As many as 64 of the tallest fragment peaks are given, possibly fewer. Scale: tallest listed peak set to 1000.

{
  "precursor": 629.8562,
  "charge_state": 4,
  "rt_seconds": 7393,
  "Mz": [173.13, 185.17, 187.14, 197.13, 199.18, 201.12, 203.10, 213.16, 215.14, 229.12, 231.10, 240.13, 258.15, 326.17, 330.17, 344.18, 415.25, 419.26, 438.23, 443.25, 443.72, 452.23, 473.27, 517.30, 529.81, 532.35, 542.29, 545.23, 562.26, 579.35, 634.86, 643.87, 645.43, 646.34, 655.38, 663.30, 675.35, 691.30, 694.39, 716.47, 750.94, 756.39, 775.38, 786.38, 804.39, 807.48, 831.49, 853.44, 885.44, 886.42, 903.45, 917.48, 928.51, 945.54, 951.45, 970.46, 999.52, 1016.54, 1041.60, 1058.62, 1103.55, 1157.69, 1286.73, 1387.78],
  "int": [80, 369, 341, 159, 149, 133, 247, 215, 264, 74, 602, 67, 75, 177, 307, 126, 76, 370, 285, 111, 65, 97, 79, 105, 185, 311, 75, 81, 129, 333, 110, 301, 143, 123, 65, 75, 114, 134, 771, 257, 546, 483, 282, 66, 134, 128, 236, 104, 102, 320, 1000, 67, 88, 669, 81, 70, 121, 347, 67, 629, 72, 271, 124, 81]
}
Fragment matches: {"419.26": "y4", "532.35": "y5 +L", "645.43": "y6 +L", "716.47": "y7 +A", "831.49": "y8 +D", "945.54": "y9 +N", "473.27": "y9²⁺", "1058.62": "y10 +L", "529.81": "y10²⁺", "1157.69": "y11 +V", "579.35": "y11²⁺", "1286.73": "y12 +E", "643.87": "y12²⁺", "1387.78": "y13 +T", "694.39": "y13²⁺", "750.94": "y14²⁺ +I", "807.48": "y15²⁺ +L", "213.16": "b2 +VL", "756.39": "b7", "903.45": "b8 +F", "452.23": "b8²⁺", "1016.54": "b9 +L", "928.51": "y9-NH3", "1041.60": "y10-NH3", "634.86": "y12-H2O²⁺", "886.42": "b8-NH3", "443.72": "b8-NH3²⁺", "999.52": "b9-NH3", "185.17": "a2", "187.14": "internal IT-CO", "197.13": "internal IT-H2O", "201.12": "internal EV-CO", "203.10": "internal TE-CO", "215.14": "internal IT", "229.12": "internal EV", "231.10": "internal TE", "240.13": "internal EK-H2O", "258.15": "internal EK", "326.17": "internal ITE-H2O", "330.17": "internal TEV", "344.18": "internal ITE", "443.25": "internal ITEV"}
Assignment: VLEKGDNFLITEVLNDALLGSKK
P(correct): 99%
Calculated monoisotopic mass: 2515.3898 Da | Explained intensity: 82% | Cleavages seen: 14 of 22 | Protein: Pyruvate kinase (NEMVEDRAFT_v1g157664, A7RER9) | Precursor neutral mass: 2515.396 Da | Residues whose order the peaks leave open: V1-L2, E3-N7, G20-K23

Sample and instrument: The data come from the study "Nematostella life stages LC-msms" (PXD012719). The sample is from Nematostella vectensis. Digestion of the proteins employed trypsin. Which instrument and fragmentation? Q Exactive and HCD.